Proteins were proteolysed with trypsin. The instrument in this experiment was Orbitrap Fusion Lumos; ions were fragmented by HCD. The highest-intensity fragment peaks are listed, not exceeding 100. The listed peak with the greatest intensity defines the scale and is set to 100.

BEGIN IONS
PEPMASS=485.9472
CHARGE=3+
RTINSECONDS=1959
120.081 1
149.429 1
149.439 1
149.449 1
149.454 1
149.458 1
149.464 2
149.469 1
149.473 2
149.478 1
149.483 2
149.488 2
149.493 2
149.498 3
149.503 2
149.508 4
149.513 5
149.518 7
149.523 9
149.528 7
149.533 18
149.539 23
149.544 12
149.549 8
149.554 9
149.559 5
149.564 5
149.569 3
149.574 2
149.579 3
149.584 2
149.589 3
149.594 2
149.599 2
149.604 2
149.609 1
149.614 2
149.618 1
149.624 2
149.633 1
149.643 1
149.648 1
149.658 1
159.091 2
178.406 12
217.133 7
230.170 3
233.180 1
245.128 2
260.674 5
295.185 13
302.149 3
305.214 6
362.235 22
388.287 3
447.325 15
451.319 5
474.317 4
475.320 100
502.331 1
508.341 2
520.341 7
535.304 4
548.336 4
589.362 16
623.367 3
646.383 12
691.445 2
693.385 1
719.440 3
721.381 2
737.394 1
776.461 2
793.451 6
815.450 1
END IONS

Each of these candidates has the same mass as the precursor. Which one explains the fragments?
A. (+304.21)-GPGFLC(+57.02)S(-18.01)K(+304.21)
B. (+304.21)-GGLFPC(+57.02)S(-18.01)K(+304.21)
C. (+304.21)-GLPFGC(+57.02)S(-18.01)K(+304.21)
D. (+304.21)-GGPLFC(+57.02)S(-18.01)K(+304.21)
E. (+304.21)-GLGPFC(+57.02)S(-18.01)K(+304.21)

C, that is, (+304.21)-GLPFGC(+57.02)S(-18.01)K(+304.21).

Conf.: high
Assigned peaks: 120.081 -> immonium F; 260.674 -> y2++; 302.149 -> PFG internal; 305.214 -> cleaved tag; 362.235 -> b1+; 447.325 -> a2+; 451.319 -> y1+; 475.320 -> b2+; 502.331 -> y2-H2O+; 520.341 -> y2+; 691.445 -> a4+; 719.440 -> b4+; 737.394 -> y4+; 776.461 -> b5+